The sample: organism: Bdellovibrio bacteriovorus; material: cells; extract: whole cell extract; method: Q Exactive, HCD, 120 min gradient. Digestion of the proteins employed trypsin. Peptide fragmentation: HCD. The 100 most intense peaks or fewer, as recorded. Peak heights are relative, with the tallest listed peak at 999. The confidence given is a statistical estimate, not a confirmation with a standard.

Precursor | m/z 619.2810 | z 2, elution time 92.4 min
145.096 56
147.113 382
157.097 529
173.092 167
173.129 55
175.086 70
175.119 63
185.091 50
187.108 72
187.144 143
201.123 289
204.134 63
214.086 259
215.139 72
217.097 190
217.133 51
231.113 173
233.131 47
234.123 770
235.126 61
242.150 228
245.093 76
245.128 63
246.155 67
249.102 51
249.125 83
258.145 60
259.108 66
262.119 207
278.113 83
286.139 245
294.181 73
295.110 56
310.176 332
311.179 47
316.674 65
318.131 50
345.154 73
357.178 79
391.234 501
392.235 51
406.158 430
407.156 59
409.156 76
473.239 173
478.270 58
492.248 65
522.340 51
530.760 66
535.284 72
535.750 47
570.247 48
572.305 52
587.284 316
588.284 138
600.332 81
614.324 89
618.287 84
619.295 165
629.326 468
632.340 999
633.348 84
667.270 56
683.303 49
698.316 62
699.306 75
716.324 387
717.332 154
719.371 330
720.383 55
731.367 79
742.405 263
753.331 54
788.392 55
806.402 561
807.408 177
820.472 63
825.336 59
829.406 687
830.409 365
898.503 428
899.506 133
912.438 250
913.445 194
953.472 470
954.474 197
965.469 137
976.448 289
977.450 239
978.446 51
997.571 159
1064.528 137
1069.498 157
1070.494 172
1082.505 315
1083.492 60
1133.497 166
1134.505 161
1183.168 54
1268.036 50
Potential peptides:
  NFM[Oxidation]LENYYK	0.99
Molecular formula: C57H80N12O17S
Precursor mass error: -0.9 ppm
Backbone bonds with an ion: 7 of 8
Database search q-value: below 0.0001
Measured neutral mass: 1236.547 Da
Peak labels: y1 at 147.113, a2 at 234.123, a2 iso1 at 235.126, b2-NH3 at 245.093, b2 at 262.119, y2 at 310.176, y2 iso1 at 311.179, b3-CH4SO at 345.154, internal LEN at 357.178, internal ENY at 407.156, b3 at 409.156, y3 at 473.239, y4-NH3 at 570.247, y4 at 587.284, y4 iso1 at 588.284, y5-H2O at 698.316, y5-NH3 at 699.306, y5 at 716.324, y5 iso1 at 717.332, y6 at 829.406, y6 iso1 at 830.409, y7 at 976.448, y7 iso1 at 977.450, y7 iso2 at 978.446
Likely also present: GVEFSSPGSPFK, charge 2, m/z 619.81; its peaks: b2 at 157.097, b3 at 286.139, y2 at 294.181, y3 at 391.234, y4 at 478.270, y5 at 535.284, y6 at 632.340, y7 at 719.371, y8 at 806.402, y9 at 953.472